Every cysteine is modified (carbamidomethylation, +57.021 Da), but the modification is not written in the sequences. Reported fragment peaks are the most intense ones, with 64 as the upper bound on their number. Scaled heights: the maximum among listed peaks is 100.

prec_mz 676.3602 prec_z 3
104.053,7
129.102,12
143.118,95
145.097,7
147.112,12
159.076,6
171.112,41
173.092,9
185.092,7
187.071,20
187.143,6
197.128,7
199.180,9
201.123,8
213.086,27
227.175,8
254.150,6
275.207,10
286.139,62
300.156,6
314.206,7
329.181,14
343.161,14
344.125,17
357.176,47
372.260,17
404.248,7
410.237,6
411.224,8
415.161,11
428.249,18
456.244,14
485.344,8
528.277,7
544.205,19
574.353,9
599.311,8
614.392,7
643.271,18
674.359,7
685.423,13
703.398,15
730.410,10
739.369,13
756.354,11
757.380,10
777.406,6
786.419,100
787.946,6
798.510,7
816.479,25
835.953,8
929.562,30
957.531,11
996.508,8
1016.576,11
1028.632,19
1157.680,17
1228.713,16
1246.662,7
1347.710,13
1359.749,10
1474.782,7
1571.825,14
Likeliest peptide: GLDAVPDMAEVLIEAVEKK (high)
Modified residues: none; Elemental formula: C89H151N21O30S; Theoretical neutral mass: 2026.0656 Da; Precursor neutral mass: 2026.059 Da; Order not shown by the fragments: G1-L2, A15-V16
Fragment annotation: immonium M (104.053), y(1)-H2O (129.102), a(2) (143.118), y(1) (147.112), int(DA-CO) (159.076), b(2) (171.112), int(PD-CO) (185.092), int(DA) (187.071), int(VP) (197.128), int(LI-CO) (199.180), int(PD) (213.086), int(LI) (227.175), y(2) (275.207), b(3) (286.139), int(LDA) (300.156), a(4) (329.181), int(PDM) (344.125), b(4) (357.176), y(3) (404.248), int(PDMA) (415.161), a(5) (428.249), b(5) (456.244), int(PDMAE) (544.205), y(5) (574.353), int(PDMAEV) (643.271), y(6) (703.398), y(14)-H2O++ (777.406), y(14)++ (786.419), y(7) (816.479), y(15)++ (835.953), y(8) (929.562), y(9) (1028.632), y(10) (1157.680), y(11) (1228.713), y(12) (1359.749), y(13) (1474.782), y(14) (1571.825)
Likely co-fragmented peptide: TALQNAASVASLLITTEAM(+15.99)IAELPKK [z=4] - b(2) (173.092), y(3) (372.260), y(4) (485.344), b(5) (528.277), b(6) (599.311), y(6) (685.423), b(8) (757.380), y(7) (798.510), y(9) (1016.576), y(11) (1246.662), y(12) (1347.710)

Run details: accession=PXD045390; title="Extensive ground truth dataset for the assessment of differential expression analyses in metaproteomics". The protease here was trypsin. Instrument = Orbitrap Exploris 480; fragmentation = HCD.